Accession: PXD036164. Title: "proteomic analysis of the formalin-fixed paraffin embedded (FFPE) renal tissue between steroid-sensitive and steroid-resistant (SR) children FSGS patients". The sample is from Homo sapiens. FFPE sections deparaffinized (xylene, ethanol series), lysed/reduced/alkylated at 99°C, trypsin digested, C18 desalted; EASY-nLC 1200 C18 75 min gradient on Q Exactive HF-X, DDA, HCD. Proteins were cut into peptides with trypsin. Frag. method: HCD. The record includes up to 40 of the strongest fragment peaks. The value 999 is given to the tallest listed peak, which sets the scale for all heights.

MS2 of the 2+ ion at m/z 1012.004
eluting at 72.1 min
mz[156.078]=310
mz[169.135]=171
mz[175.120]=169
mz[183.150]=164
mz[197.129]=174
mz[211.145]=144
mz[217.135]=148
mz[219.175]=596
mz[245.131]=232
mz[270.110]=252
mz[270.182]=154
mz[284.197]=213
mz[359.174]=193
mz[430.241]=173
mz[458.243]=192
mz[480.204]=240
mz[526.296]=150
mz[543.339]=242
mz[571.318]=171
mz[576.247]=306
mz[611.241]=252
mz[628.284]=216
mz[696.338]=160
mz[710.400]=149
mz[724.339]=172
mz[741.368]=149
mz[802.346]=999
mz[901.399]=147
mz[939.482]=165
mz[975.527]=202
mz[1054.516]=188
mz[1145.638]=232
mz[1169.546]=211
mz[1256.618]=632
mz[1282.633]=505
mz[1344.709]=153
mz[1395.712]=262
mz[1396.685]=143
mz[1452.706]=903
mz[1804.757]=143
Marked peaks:
  1282.633 y12
  156.078 y1
  1395.712 y13
  611.241 b6-NH3
  270.110 b3
  480.204 b5-NH3
  628.284 b6
  1169.546 y11
  359.174 LNM internal
  1054.516 y10
  724.339 b7-NH3
  939.482 y9
  741.368 b7
Potential peptides:
  DGPLNMILDDGGDLTNLIH	0.90
Elemental formula: C86H139N23O31S
Monoisotopic mass: 2021.9728 Da
Backbone bonds with an ion: 7 of 18
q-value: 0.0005
From protein: Adenosylhomocysteinase (AHCY, P23526)
Residues whose order the peaks leave open: D1-P3, L4-M6, G11-I18